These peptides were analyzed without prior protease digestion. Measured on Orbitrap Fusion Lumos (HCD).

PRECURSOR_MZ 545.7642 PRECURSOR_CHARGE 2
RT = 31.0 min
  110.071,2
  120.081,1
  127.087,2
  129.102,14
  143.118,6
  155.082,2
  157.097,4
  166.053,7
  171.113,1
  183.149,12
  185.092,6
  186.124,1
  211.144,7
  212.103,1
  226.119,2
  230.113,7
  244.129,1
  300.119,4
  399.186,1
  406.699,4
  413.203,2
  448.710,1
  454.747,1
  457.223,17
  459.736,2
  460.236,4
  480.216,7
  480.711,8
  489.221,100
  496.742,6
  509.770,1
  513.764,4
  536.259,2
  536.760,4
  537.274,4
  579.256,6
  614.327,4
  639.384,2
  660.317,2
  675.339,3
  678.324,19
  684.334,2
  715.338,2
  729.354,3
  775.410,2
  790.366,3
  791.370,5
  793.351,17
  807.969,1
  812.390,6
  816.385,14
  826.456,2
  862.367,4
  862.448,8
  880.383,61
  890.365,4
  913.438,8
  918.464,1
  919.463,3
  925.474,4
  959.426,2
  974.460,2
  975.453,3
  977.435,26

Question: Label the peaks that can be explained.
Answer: 166.053 = y1 +M(ox); 579.256 = y4 +REQ; 678.324 = y5 +V; 793.351 = y6 +D; 880.383 = y7 +S; 977.435 = y8 +P; 489.221 = y8^2; 211.144 = b2 +LP; 413.203 = b4 +SD; 925.474 = b8; 230.113 = y2-CH4SO; 614.327 = y5-CH4SO; 660.317 = y5-H2O; 729.354 = y6-CH4SO; 816.385 = y7-CH4SO; 862.367 = y7-H2O; 913.438 = y8-CH4SO; 959.426 = y8-H2O; 457.223 = y8-CH4SO^2; 480.216 = y8-H2O^2; 480.711 = y8-NH3^2; 183.149 = a2; 513.764 = precursor-CH4SO^2; 536.760 = precursor-H2O^2; 157.097 = int. PS-CO; 185.092 = int. PS; 300.119 = int. PSD; 399.186 = int. PSDV; 684.334 = int. PSDVRE

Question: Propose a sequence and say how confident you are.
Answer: LPSDVREQM(ox)
Confidence: 99%
Alternatives: n/a

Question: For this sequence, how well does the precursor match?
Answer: The m/z should be 545.7635 in theory, so the error is +1.3 ppm.

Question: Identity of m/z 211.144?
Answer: The ion b2 gives the peak at m/z 211.144; it corresponds to the first 2 residues (LP), charge 1+.